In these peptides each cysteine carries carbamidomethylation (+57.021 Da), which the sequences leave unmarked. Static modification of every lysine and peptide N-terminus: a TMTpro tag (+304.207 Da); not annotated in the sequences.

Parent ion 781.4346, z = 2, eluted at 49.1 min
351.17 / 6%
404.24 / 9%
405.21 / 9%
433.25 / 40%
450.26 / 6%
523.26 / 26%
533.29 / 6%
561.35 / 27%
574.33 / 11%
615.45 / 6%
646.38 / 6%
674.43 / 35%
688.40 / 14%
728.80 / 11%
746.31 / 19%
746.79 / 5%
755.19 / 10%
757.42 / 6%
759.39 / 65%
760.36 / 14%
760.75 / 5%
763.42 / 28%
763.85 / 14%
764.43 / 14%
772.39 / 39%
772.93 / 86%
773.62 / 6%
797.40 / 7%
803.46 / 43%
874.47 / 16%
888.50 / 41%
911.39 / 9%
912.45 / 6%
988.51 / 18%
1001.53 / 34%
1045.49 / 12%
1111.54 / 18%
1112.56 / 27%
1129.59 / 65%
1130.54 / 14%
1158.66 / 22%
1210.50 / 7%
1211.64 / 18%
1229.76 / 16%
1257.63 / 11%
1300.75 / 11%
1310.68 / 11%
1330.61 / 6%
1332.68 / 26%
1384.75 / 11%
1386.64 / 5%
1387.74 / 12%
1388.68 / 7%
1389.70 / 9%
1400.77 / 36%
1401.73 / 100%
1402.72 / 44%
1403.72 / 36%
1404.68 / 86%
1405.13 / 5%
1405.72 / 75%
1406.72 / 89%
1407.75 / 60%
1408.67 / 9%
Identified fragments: y4+ 404.24 | a1+ 405.21 | b1+ 433.25 | a2+ 533.29 | b2+ 561.35 | y6+ 574.33 | a3+ 646.38 | b3+ 674.43 | y7+ 688.40 | y8+ 759.39 | y8+ M+1 760.36 | precursor-H2O++ 772.39 | b4+ 803.46 | b5+ 874.47 | y9+ 888.50 | b6+ 988.51 | y10+ 1001.53 | b7+ 1045.49 | y11-H2O+ 1111.54 | y11-NH3+ 1112.56 | y11+ 1129.59 | y11+ M+1 1130.54 | b8+ 1158.66 | b9-H2O+ 1211.64 | b9+ 1229.76 | b10+ 1300.75 | b11+ 1387.74 | b11+ M+1 1388.68
Proposed peptide: QQIEANGLAASR, very high
PTMs: only the fixed ones | Molecular formula: C59[13C]7H113N19[15N]2O22 | Monoisotopic mass: 1560.8545 Da | Precursor mass error: +0.1 ppm | Bond coverage: 11 of 11 | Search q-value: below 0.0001 | From protein: non-specific serine/threonine protein kinase (KY5_4098c, A0A291QC80) | Position in protein: 526-537 | Measured neutral mass: 1560.855 Da | Residues the ladder does not order: none

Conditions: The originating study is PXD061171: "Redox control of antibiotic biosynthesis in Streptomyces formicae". Species sampled: Streptomyces formicae. Experimental condition: material: whole-cell biomass; medium: SFM agar; time: 5 days growth. Peptides were generated by digestion with trypsin. These are CID spectra acquired on Orbitrap Eclipse. Fragments were measured at unit resolution, so match them within 0.5 m/z.